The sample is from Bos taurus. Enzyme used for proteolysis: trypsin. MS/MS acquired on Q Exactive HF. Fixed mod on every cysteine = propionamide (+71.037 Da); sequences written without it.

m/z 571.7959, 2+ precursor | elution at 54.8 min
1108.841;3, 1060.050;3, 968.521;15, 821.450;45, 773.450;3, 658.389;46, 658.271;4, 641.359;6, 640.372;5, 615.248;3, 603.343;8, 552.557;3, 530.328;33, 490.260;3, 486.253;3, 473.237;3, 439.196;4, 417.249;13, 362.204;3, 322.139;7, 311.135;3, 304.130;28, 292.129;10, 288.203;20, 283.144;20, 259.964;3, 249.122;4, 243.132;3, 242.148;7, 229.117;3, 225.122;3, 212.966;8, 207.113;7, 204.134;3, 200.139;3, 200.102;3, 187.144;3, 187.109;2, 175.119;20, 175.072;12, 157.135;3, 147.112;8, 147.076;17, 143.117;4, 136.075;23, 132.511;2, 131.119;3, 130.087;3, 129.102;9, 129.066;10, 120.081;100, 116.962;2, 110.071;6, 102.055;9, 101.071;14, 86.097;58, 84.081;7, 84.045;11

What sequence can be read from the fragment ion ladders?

The precursor's neutral mass is 1141.577 Da, given m/z 571.7959 and charge 2+.

y ions read from the C-terminal end; the starting point is water plus a proton (19.018):
y1 175.119: +156.101 = R
y2 288.203: +113.084 = L/I
y3 417.249: +129.046 = E
y4 530.328: +113.079 = L/I
y5 658.389: +128.061 = Q
y6 821.450: +163.061 = Y
y7 968.521: +147.071 = F
The last y ion falls 174.06 short of MH+, which corresponds to tentatively C(+71.04), or S + S

b series, reading in from the N-terminus, initial value a proton (1.007):
b 175.072: +174.065 = tentatively C(+71.04), or S + S
b 322.139: +147.067 = F

These singly charged ions give only part of the sequence: {174.065}FYQLELR. L is written for L/I.

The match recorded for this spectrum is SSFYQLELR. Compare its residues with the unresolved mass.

SS accounts for the 174.065 gap (calc. 174.064).
The peptide's calculated mass is 1141.577 Da.

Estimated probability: 99%
Peaks accounted for:
| m/z | ion |
|---|---|
| 175.119 | y1 |
| 288.203 | y2 |
| 417.249 | y3 |
| 530.328 | y4 |
| 658.389 | y5 |
| 821.450 | y6 |
| 968.521 | y7 |
| 175.072 | b2 |
| 322.139 | b3 |
| 640.372 | y5-H2O |
| 641.359 | y5-NH3 |
| 304.130 | b3-H2O |
| 147.076 | a2 |
| 225.122 | int LE-H2O |
| 242.148 | int QL |
| 243.132 | int LE |
| 292.129 | int YQ |
| 439.196 | int FYQ |
| 84.045 | imm E-H2O |
| 86.097 | imm L/I |
| 101.071 | imm Q |
| 102.055 | imm E |
| 120.081 | imm F |
| 136.075 | imm Y |